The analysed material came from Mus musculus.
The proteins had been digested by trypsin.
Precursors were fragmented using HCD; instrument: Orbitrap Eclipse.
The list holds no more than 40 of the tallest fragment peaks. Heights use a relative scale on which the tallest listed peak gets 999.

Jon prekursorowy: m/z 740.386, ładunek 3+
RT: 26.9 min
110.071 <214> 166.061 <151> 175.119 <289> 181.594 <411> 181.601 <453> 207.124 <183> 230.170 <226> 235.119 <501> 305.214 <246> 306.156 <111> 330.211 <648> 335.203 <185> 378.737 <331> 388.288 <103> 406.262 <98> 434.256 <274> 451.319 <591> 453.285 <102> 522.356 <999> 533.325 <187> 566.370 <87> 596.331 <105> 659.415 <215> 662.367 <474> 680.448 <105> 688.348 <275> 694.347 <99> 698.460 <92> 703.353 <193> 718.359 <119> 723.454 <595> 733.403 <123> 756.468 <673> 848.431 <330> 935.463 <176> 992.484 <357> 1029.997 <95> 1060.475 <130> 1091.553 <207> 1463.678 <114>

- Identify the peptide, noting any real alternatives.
  [+304.2071]-EVEADSGVEQDPHAK[+304.2071] (99%)

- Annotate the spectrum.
  y1	451.32
y2	522.36
y3	659.42
y3^2	330.21
y4	756.47
y4^2	378.74
b1	434.26
b2	533.33
b3	662.37
b4	733.40
b5	848.43
b6	935.46
b7	992.48
b8	1091.55
b11	1463.68
a1	406.26
PH-CO internal	207.12
PH internal	235.12
PHA internal	306.16
imm H	110.07
whole tag	305.21